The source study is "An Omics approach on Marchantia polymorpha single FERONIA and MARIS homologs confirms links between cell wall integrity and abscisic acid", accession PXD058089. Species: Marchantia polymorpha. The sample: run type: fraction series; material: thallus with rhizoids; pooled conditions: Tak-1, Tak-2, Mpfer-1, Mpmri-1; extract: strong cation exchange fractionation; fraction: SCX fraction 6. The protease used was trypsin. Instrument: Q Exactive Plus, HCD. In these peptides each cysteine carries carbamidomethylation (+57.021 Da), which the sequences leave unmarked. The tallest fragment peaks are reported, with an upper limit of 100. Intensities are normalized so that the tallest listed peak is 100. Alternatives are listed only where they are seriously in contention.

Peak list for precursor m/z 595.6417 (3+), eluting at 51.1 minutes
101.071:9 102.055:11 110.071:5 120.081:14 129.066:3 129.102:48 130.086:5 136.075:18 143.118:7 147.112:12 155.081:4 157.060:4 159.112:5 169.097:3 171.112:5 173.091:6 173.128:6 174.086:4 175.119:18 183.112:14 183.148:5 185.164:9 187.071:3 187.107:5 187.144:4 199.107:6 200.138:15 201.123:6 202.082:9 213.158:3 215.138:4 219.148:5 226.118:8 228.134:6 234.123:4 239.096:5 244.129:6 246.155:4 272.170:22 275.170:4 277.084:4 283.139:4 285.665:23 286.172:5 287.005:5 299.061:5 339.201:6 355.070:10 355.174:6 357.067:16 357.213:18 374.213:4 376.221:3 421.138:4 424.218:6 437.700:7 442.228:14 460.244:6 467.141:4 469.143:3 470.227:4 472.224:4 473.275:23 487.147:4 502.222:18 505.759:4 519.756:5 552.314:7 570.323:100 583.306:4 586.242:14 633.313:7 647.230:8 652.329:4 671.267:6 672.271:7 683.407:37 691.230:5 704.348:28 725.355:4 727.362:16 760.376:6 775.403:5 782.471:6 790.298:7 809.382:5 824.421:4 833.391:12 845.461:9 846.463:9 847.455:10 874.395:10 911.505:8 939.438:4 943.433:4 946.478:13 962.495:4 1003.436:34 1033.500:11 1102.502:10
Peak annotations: {"Imm-E": 102.055, "y1-H2O": 129.102, "y1-NH3": 130.086, "y1": 147.112, "y2-H2O": 200.138, "y2-NH3": 201.123, "y5-H2O++": 228.134, "y3": 275.170, "y6++": 285.665, "b3-H2O": 339.201, "b7-H2O++": 355.174, "b3": 357.213, "y4": 376.221, "internal ESGM[Oxidation]": 421.138, "internal PPTGA": 424.218, "b8++": 437.700, "y5": 473.275, "b9++": 502.222, "y6-H2O": 552.314, "y6": 570.323, "b5": 583.306, "internal PESGM[Oxidation]E": 647.230, "b6-H2O": 652.329, "y7": 683.407, "b7": 727.362, "y8": 782.471, "b8": 874.395, "b9-CH4SO": 939.438, "b9": 1003.436, "b10": 1102.502}
Ranking: {"KIDPESGM[Oxidation]EVLPPTGAK": 0.99}
Modifications: oxidation on M8
Chemical formula: C77H129N19O27S
Error: +0.4 ppm
Explained intensity: 48%
Backbone bonds with an ion: 11 of 16
Species: Marchantia polymorpha